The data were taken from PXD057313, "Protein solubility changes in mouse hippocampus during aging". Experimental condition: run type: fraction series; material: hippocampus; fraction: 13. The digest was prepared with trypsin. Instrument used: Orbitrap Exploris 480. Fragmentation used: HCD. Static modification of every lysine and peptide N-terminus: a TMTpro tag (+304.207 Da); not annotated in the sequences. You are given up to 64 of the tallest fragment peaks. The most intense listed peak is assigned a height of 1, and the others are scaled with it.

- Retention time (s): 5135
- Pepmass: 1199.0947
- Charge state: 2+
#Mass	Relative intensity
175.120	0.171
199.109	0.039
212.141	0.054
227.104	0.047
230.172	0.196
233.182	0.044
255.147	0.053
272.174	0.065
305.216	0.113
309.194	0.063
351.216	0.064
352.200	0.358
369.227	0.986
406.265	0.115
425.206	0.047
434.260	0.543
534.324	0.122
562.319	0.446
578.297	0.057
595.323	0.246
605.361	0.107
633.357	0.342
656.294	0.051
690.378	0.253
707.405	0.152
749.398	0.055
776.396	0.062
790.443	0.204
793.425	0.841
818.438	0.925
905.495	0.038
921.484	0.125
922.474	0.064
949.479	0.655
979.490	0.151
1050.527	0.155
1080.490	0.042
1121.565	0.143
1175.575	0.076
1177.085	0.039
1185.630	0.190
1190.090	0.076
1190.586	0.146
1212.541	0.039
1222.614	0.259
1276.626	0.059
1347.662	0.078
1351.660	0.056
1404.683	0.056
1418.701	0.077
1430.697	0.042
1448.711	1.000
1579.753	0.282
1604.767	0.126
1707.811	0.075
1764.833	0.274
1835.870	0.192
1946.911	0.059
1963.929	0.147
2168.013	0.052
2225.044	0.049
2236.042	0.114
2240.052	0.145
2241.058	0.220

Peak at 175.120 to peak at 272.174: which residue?
Difference 97.054, in line with proline (P) (residue mass 97.053).

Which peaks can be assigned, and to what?
175.120 y1 +R, 272.174 y2 +P, 369.227 y3 +P, 595.323 y5 +PE, 793.425 y7 +PT, 922.474 y8 +E, 979.490 y9 +G, 1050.527 y10 +A, 1121.565 y11 +A, 1222.614 y12 +T, 1351.660 y13 +E, 1448.711 y14 +P, 1579.753 y15 +M, 1707.811 y16 +Q, 1764.833 y17 +G, 1835.870 y18 +A, 1963.929 y19 +Q, 434.260 b1 +E, 562.319 b2 +Q, 633.357 b3 +A, 690.378 b4 +G, 818.438 b5 +Q, 949.479 b6 +M, 1175.575 b8 +PE, 1276.626 b9 +T, 1347.662 b10 +A, 1418.701 b11 +A, 1604.767 b13 +GE, 255.147 y2-NH3, 351.216 y3-H2O, 352.200 y3-NH3, 578.297 y5-NH3, 776.396 y7-NH3, 1430.697 y14-H2O, 1946.911 y19-NH3, 406.265 a1, 534.324 a2, 605.361 a3, 790.443 a5, 921.484 a6, 1190.090 precursor-H2O 2+, 1190.586 precursor-NH3 2+, 199.109 int PT, 227.104 int PE, 425.206 int EPTP, 305.216 intact tag

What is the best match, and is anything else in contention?
EQAGQMPETAAGEPTPEPPR
Estimated confidence: high, 99%
Alternatives: -